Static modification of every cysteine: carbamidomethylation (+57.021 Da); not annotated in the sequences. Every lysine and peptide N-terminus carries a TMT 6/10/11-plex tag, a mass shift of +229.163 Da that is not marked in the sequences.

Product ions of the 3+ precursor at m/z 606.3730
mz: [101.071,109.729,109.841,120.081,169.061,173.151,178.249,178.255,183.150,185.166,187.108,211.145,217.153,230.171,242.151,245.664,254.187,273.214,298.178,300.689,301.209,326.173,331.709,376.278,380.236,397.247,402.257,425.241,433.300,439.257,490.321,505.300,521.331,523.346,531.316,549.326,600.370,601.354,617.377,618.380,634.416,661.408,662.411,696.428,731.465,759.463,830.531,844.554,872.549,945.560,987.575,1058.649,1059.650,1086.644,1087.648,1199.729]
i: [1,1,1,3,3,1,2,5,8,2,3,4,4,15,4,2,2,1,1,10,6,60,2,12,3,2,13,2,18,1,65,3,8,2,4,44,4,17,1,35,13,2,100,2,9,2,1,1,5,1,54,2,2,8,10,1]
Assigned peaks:
* 376.278 = y1
* 433.300 = y2
* 217.153 = y2++
* 490.321 = y3
* 245.664 = y3++
* 618.380 = y4
* 731.465 = y5
* 830.531 = y6
* 945.560 = y7
* 1058.649 = y8
* 301.209 = b1
* 402.257 = b2
* 549.326 = b3
* 662.411 = b4
* 759.463 = b5
* 872.549 = b6
* 987.575 = b7
* 1086.644 = b8
* 1199.729 = b9
* 601.354 = y4-NH3
* 531.316 = b3-H2O
* 273.214 = a1
* 521.331 = a3
* 634.416 = a4
* 844.554 = a6
* 600.370 = prec-H2O+++
* 183.150 = LP-CO internal
* 211.145 = LP internal
* 242.151 = IQ internal
* 326.173 = PLD internal
* 425.241 = PLDV internal
* 439.257 = LPLD internal
* 101.071 = Q immonium
* 120.081 = F immonium
* 230.171 = whole tag
* 1059.650 = y8 13C
* 1087.648 = b8 13C
Interpretation: ATFLPLDVIQGGK
Confidence: 99%
Mods: only the fixed ones | Mass error: +5.9 ppm | Backbone bonds with an ion: 12 of 12 | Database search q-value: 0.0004 | From protein: Chromosome partition protein Smc (smc, Q24U48) | Observed mass: 1816.097 Da

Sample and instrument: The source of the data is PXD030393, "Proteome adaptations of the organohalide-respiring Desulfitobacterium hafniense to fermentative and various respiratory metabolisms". Origin (species): Desulfitobacterium hafniense DCB-2. Proteolysis was carried out with trypsin. Spectra from Orbitrap Fusion Lumos, fragmentation method HCD.